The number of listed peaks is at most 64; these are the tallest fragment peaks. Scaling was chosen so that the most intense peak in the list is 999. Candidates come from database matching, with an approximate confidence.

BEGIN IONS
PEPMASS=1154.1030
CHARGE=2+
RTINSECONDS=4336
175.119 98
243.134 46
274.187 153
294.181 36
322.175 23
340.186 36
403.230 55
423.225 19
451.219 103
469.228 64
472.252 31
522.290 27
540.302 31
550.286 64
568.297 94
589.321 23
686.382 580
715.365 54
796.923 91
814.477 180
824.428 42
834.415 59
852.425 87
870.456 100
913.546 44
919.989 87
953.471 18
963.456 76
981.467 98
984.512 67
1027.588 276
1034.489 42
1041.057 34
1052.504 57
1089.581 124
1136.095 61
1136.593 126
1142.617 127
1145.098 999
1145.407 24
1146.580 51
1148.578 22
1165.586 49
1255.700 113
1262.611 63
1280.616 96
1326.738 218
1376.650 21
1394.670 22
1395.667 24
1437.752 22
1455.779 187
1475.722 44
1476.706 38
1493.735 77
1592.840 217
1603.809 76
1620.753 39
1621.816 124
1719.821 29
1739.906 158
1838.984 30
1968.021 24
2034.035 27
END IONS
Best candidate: EPIEVFHEALDNVKPSVEVR - 99%
PTMs: none
Calculated mass: 2306.1907 Da
Precursor error: +0.3 ppm
Explained intensity: 91%
Cleavages seen: 17 of 19
Species: Paracoccus denitrificans
Precursor neutral mass: 2306.191 Da
Order taken from the database: P15-V17
Interpreted peaks:
175.12,y1
243.13,IE internal
274.19,y2
322.18,b3-H2O
340.19,b3
403.23,y3
451.22,b4-H2O
469.23,b4
540.30,a5
550.29,b5-H2O
568.30,b5
686.38,y6
715.37,b6
796.92,y14^2
814.48,y7
824.43,a7
834.42,b7-H2O
852.43,b7
870.46,y15^2
913.55,y8
919.99,y16^2
953.47,a8
963.46,b8-H2O
981.47,b8
984.51,y17^2
1027.59,y9
1034.49,b9-H2O
1041.06,y18^2
1052.50,b9
1089.58,y19^2
1142.62,y10
1145.10,p-H2O^2
1165.59,b10
1255.70,y11
1262.61,b11-H2O
1280.62,b11
1326.74,y12
1376.65,b12-H2O
1394.67,b12
1395.67,b12 isotope
1455.78,y13
1475.72,b13-H2O
1476.71,b13-NH3
1493.74,b13
1592.84,y14
1603.81,b14-H2O
1621.82,b14
1739.91,y15
1838.98,y16
1968.02,y17

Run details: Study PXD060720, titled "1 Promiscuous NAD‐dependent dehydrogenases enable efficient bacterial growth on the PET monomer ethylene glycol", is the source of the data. The analysed material came from Paracoccus denitrificans SD1. Sample details: material: cells. The protease here was trypsin. Spectra were recorded on Orbitrap Exploris 480 using HCD fragmentation.